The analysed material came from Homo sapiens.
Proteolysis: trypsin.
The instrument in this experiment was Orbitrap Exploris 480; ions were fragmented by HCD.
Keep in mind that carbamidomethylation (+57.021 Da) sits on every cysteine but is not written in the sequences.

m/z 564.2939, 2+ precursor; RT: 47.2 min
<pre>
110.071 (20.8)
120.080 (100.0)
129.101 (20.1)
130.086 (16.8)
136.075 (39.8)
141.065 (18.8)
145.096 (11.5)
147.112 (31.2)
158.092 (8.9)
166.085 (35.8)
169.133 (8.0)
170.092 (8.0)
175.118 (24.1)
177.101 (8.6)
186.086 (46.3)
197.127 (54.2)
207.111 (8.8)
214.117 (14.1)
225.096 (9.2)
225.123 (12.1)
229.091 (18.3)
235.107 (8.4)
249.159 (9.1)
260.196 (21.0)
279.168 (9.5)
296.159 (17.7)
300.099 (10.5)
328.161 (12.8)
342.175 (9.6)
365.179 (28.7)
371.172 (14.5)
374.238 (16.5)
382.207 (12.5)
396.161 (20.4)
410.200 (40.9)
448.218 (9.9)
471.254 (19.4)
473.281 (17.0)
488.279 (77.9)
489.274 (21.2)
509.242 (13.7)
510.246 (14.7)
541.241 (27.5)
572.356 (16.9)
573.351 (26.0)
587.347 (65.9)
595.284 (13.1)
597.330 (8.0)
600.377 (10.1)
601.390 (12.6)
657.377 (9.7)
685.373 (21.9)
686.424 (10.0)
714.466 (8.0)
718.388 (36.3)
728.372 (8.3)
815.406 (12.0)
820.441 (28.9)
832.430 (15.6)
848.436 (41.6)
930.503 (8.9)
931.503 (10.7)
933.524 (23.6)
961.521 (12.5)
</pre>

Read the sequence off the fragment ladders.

The precursor has m/z 564.2939 and charge 2+, which gives a neutral mass of 1126.573 Da.

y ladder from the C-terminus, baseline water + proton = 19.018:
y1 147.112: +128.094 = K
y2 260.196: +113.084 = L/I
y3 374.238: +114.042 = N
y4 488.279: +114.041 = N
y5 587.347: +99.068 = V
y6 718.388: +131.041 = M
y7 832.430: +114.042 = N
MH+ minus the last y ion: 295.15 = an unread stretch

The b ions, taken from the N-terminus, build up from a proton (1.007):
b? 225.123: +224.116 = an unread stretch
b? 296.159: +71.036 = A
b? 410.200: +114.041 = N
b? 541.241: +131.041 = M

These singly charged ions give only part of the sequence: {224.116}ANMVNNLK. L stands for leucine or isoleucine, which have the same mass.

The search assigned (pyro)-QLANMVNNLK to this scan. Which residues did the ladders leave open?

Gap 224.116 -> (pyro)-QL (224.116)
Its calculated mass is 1126.580 Da, and the precursor gives 1126.573.

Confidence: firm, 99%
Explained peaks: y1-H2O = 129.101; y1-NH3 = 130.086; y1 = 147.112; a2 = 197.127; b2-H2O = 207.111; b2 = 225.123; y2 = 260.196; b3 = 296.159; internal-VNN = 328.161; internal-NNL = 342.175; y3 = 374.238; a4 = 382.207; b4 = 410.200; y4-NH3 = 471.254; y4 = 488.279; b5 = 541.241; y5 = 587.347; y6 = 718.388; y7-NH3 = 815.406; y7 = 832.430